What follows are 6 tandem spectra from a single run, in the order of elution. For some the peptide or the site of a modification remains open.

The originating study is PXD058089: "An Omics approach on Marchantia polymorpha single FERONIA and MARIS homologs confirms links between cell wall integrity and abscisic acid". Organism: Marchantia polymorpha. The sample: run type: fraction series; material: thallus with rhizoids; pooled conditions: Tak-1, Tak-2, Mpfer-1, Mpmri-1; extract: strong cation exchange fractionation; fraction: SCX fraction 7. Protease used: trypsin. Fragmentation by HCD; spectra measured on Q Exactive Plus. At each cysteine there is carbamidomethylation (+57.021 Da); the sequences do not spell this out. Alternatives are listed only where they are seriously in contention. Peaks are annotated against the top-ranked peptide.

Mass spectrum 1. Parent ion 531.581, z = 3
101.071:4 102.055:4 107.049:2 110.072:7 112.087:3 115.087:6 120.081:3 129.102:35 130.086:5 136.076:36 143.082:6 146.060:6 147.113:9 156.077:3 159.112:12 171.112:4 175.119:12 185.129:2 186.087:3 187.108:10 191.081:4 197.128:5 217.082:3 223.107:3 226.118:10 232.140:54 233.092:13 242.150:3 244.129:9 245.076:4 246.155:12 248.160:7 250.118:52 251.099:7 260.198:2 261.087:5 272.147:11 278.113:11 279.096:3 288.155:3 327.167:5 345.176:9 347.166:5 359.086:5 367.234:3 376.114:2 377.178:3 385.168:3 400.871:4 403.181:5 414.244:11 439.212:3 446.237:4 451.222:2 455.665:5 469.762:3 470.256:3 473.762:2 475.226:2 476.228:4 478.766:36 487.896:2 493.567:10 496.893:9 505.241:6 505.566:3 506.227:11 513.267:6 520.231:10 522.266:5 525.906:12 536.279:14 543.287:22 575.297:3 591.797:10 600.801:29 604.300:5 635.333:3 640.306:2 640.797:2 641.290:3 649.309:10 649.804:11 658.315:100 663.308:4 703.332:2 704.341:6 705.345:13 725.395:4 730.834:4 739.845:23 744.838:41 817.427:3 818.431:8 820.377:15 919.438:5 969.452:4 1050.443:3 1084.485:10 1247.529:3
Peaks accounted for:
| m/z | ion |
|---|---|
| 175.119 | y1 +R |
| 232.140 | y2 +G |
| 347.166 | y3 +D |
| 446.237 | y4 +V |
| 543.287 | y5 +P |
| 272.147 | y5^2 |
| 414.244 | y7^2 +RK |
| 478.766 | y8^2 +E |
| 536.279 | y9^2 +D |
| 600.801 | y10^2 +E |
| 400.871 | y10^3 |
| 658.315 | y11^2 +D |
| 439.212 | y11^3 |
| 739.845 | y12^2 +Y |
| 493.567 | y12^3 |
| 278.113 | b2 +NY |
| 1050.443 | b8 |
| 469.762 | y8-H2O^2 |
| 470.256 | y8-NH3^2 |
| 591.797 | y10-H2O^2 |
| 649.309 | y11-H2O^2 |
| 649.804 | y11-NH3^2 |
| 730.834 | y12-H2O^2 |
| 261.087 | b2-NH3 |
| 376.114 | b3-NH3 |
| 250.118 | a2 |
| 525.906 | precursor-NH3^3 |
| 197.128 | internal PV |
| 217.082 | internal DE-CO |
| 245.076 | internal DE |
| 279.096 | internal YD |
| 102.055 | imm(E) |
| 112.087 | imm(R-NH3) |
| 136.076 | imm(Y) |
Interpretation: NYDEDERKPVDGR
Confidence: 99%
Monoisotopic mass: 1591.7227 Da | Bonds covered: 11 of 12 | Species: Marchantia polymorpha

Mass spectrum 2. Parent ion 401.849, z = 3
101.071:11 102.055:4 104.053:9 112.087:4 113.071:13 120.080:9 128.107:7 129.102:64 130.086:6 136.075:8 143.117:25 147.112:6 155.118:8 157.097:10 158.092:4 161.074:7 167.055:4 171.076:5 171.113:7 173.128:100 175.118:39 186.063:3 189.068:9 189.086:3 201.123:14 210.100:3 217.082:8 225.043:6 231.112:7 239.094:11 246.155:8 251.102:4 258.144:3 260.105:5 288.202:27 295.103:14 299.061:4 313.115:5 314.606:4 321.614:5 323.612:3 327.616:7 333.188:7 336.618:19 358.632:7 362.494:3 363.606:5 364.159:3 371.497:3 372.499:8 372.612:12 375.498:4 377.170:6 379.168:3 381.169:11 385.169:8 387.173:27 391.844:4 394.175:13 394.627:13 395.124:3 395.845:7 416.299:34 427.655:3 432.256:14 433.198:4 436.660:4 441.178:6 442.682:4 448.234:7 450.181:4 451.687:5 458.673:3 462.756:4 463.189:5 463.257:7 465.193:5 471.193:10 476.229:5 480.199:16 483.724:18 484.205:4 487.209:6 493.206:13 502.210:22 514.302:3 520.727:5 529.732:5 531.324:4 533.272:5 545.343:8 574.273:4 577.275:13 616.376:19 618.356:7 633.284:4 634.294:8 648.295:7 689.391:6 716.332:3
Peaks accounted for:
| m/z | ion |
|---|---|
| 175.118 | y1 +R |
| 288.202 | y2 +L |
| 416.299 | y3 +K |
| 531.324 | y4 +D |
| 618.356 | y5 +S |
| 451.687 | y7^2 +D[Cation:Ca]M |
| 502.210 | y8^2 +T |
| 201.123 | b2 +TV |
| 458.673 | b8^2 |
| 158.092 | y1-NH3 |
| 514.302 | y4-NH3 |
| 442.682 | y7-H2O^2 |
| 493.206 | y8-H2O^2 |
| 173.128 | a2 |
| 395.845 | precursor-H2O^3 |
| 104.053 | imm(M) |
| 112.087 | imm(R-NH3) |
Interpretation: TVTDMSDKLR plus a calcium ion in place of two protons (+37.947 Da), site not determined
Confidence: 90%
Species: Marchantia polymorpha

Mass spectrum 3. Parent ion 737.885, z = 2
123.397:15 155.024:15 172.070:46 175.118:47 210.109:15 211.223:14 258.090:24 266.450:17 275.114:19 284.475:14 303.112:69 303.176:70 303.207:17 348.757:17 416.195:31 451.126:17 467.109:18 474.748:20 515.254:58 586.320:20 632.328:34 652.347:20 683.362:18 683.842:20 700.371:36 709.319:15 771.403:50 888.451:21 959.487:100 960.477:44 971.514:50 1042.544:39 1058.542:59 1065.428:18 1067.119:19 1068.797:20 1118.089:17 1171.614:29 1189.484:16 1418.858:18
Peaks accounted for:
| m/z | ion |
|---|---|
| 175.118 | y1 +R |
| 303.176 | y2 +Q |
| 515.254 | y4 +PD |
| 700.371 | y6 +GK |
| 771.403 | y7 +A |
| 971.514 | y9 +SL |
| 1042.544 | y10 +A |
Interpretation: SSGSLASLAGKPDQR with an M+1 precursor
Confidence: 99%
Monoisotopic mass: 1472.7583 Da | Bonds covered: 7 of 14

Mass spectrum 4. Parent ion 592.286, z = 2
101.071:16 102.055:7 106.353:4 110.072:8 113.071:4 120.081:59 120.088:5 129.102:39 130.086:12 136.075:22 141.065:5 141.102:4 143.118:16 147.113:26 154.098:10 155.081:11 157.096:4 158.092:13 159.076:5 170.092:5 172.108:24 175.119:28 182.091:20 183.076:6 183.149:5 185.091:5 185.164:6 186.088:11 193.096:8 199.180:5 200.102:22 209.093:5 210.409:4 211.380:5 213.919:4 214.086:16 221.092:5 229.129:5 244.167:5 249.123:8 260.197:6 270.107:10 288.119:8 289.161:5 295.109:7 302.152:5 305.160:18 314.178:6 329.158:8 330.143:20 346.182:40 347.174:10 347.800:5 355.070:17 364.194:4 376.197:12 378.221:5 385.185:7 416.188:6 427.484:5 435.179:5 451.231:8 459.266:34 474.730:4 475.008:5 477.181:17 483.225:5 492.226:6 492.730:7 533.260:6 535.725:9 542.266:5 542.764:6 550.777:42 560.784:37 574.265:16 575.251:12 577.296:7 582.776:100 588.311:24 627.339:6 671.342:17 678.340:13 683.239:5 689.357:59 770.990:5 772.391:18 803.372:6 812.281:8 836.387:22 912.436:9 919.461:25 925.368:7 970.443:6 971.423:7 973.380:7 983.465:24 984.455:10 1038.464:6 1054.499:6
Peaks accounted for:
| m/z | ion |
|---|---|
| 175.119 | y1 +R |
| 289.161 | y2 +N |
| 346.182 | y3 +G |
| 459.266 | y4 +L |
| 588.311 | y5 +E |
| 689.357 | y6 +T |
| 836.387 | y7 +M[Oxidation] |
| 983.465 | y8 +F |
| 492.226 | y8^2 |
| 1054.499 | y9 +A |
| 200.102 | b2 +QA |
| 347.174 | b3 +F |
| 158.092 | y1-NH3 |
| 671.342 | y6-H2O |
| 772.391 | y7-CH4SO |
| 919.461 | y8-CH4SO |
| 483.225 | y8-H2O^2 |
| 182.091 | b2-H2O |
| 183.076 | b2-NH3 |
| 329.158 | b3-H2O |
| 330.143 | b3-NH3 |
| 477.181 | b4-NH3 |
| 101.071 | a1 |
| 172.108 | a2 |
| 582.776 | precursor-H2O^2 |
| 295.109 | internal FM[Oxidation] |
| 102.055 | imm(E) |
| 120.081 | imm(F) |
| 492.730 | y8^2 isotope |
Interpretation: QAFM[Oxidation]TELGNR with an M+1 precursor
Confidence: 99%
Monoisotopic mass: 1181.5499 Da | Bonds covered: 9 of 9

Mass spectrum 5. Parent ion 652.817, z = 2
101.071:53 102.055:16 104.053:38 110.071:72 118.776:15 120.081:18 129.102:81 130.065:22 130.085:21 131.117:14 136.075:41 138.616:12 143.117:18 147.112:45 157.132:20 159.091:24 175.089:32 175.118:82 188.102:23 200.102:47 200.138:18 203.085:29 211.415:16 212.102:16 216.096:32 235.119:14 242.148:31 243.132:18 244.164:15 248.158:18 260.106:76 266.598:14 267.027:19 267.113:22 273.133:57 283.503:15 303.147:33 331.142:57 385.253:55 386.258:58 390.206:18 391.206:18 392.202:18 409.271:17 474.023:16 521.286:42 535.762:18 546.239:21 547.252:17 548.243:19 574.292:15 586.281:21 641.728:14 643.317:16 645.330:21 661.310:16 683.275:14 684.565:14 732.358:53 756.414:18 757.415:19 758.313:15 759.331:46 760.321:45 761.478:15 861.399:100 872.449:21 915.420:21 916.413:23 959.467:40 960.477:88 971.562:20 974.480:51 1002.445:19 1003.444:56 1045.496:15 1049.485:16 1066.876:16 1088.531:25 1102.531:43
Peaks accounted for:
| m/z | ion |
|---|---|
| 175.118 | y1 +R |
| 574.292 | y5 |
| 645.330 | y6 +A |
| 732.358 | y7 +S |
| 861.399 | y8 +E |
| 974.480 | y9 +I |
| 1102.531 | y11 +GA |
| 203.085 | b2 +MA |
| 260.106 | b3 +G |
| 331.142 | b4 +A |
| 175.089 | a2 |
| 303.147 | a4 |
| 200.102 | internal AGA |
| 242.148 | internal GAI |
| 101.071 | imm(Q) |
| 102.055 | imm(E) |
| 104.053 | imm(M) |
Interpretation: MAGAIESAVN[Deamidated]QGR
Confidence: 60%
Other contenders: MAGAIESAVNQ[Deamidated]GR (prob. 35%)
The doubt is over which residue is modified.
Species: Marchantia polymorpha

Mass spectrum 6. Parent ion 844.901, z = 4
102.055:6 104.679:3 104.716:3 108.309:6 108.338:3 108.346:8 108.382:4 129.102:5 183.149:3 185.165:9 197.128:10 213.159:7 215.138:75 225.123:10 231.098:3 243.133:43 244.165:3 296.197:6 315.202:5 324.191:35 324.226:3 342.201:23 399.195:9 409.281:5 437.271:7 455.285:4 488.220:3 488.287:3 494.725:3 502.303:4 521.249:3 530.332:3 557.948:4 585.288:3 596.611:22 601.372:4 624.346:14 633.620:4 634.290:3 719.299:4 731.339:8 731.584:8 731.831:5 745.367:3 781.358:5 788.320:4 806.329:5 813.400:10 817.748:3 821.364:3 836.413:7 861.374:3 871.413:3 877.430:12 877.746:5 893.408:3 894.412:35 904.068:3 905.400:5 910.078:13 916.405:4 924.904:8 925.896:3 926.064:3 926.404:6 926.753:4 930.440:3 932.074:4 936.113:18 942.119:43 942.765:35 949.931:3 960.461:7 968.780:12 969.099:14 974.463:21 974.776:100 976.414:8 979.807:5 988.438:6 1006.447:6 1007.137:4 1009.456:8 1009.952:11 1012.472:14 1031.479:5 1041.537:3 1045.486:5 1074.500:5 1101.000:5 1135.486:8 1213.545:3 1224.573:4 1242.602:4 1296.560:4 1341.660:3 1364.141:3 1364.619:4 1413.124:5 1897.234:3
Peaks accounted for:
| m/z | ion |
|---|---|
| 399.195 | y3 +HDK |
| 624.346 | y5 +PK |
| 488.220 | y8^2 +PSS[Phospho] |
| 1074.500 | y9 +V |
| 781.358 | y13^2 |
| 521.249 | y13^3 |
| 894.412 | y15^2 +PE |
| 596.611 | y15^3 |
| 1009.456 | y17^2 +TE |
| 821.364 | y21^3 |
| 1364.619 | y23^2 +HE |
| 910.078 | y23^3 |
| 1413.124 | y24^2 +P |
| 974.776 | y25^3 +P |
| 1012.472 | y26^3 +L |
| 1045.486 | y27^3 +V |
| 243.133 | b2 +EI |
| 342.201 | b3 +V |
| 455.285 | b4 +L |
| 129.102 | y1-H2O |
| 949.931 | y16-H2O^2 |
| 960.461 | y17-H3PO4^2 |
| 1364.141 | y24-H3PO4^2 |
| 225.123 | b2-H2O |
| 324.191 | b3-H2O |
| 437.271 | b4-H2O |
| 1242.602 | b11-H2O |
| 1341.660 | b12-H2O |
| 102.055 | a1 |
| 215.138 | a2 |
| 185.165 | internal IV-CO |
| 197.128 | internal VP |
| 213.159 | internal IV |
| 231.098 | internal TE |
| 585.288 | internal PETEK |
| 719.299 | internal PPHEEE |
| 1009.952 | y17^2 isotope |
Interpretation: EIVLPPHEEESVTEPETEKEVPSS[Phospho]PKHDK
Confidence: 75%
Other contenders: EIVLPPHEEESVTEPETEKEVPS[Phospho]SPKHDK (prob. 15%)
The doubt is over which residue is modified.
Species: Marchantia polymorpha